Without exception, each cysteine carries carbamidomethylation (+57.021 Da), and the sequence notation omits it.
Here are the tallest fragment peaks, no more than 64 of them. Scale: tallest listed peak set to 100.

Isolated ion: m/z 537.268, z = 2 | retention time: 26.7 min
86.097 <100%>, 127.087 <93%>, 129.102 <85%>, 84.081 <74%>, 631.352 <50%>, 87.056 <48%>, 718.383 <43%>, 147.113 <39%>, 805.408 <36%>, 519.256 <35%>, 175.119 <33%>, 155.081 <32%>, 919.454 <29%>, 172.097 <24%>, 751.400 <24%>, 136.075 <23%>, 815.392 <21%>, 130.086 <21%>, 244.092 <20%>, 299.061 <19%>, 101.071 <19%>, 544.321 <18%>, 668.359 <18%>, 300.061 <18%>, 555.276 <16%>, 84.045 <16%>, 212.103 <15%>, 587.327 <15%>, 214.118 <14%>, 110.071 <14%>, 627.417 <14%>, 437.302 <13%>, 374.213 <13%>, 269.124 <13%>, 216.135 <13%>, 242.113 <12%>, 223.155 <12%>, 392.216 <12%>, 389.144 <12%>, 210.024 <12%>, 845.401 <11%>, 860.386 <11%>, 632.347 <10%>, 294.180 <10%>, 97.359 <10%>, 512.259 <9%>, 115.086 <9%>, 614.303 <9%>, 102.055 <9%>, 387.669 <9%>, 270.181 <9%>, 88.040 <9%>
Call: GPNSSSGIQAR [secure]
Modified residues: none; Molecular formula: C42H72N16O17; Monoisotopic mass: 1072.5261 Da; Share of listed intensity explained: 43%; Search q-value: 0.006; Measured neutral mass: 1072.521 Da; Termini: one end was not made by the enzyme
Assignments:
86.097 <100%> L/I immonium, 127.087 <93%> a2, 129.102 <85%> ?, 84.081 <74%> ?, 631.352 <50%> y6, 87.056 <48%> N immonium, 718.383 <43%> y7, 147.113 <39%> ?, 805.408 <36%> y8, 519.256 <35%> ?, 175.119 <33%> y1, 155.081 <32%> b2, 919.454 <29%> y9, 172.097 <24%> ?, 751.400 <24%> ?, 136.075 <23%> ?, 815.392 <21%> ?, 130.086 <21%> ?, 244.092 <20%> ?, 299.061 <19%> ?, 101.071 <19%> Q immonium, 544.321 <18%> y5, 668.359 <18%> ?, 300.061 <18%> ?, 555.276 <16%> ?, 84.045 <16%> Q-NH3 immonium, 212.103 <15%> ?, 587.327 <15%> ?, 214.118 <14%> ?, 110.071 <14%> ?, 627.417 <14%> ?, 437.302 <13%> ?, 374.213 <13%> y3, 269.124 <13%> b3, 216.135 <13%> ?, 242.113 <12%> ?, 223.155 <12%> ?, 392.216 <12%> ?, 389.144 <12%> ?, 210.024 <12%> ?, 845.401 <11%> ?, 860.386 <11%> ?, 632.347 <10%> ?, 294.180 <10%> ?, 97.359 <10%> ?, 512.259 <9%> ?, 115.086 <9%> ?, 614.303 <9%> ?, 102.055 <9%> ?, 387.669 <9%> ?, 270.181 <9%> ?, 88.040 <9%> ?

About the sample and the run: The analysed material came from Homo sapiens. Recorded for this sample: material: activated CD4+ T cells; clinical group: healthy; extract: anti-V5 immunoprecipitation, in-gel tryptic digest. Digestion was done with trypsin. Instrument: Q Exactive HF, HCD.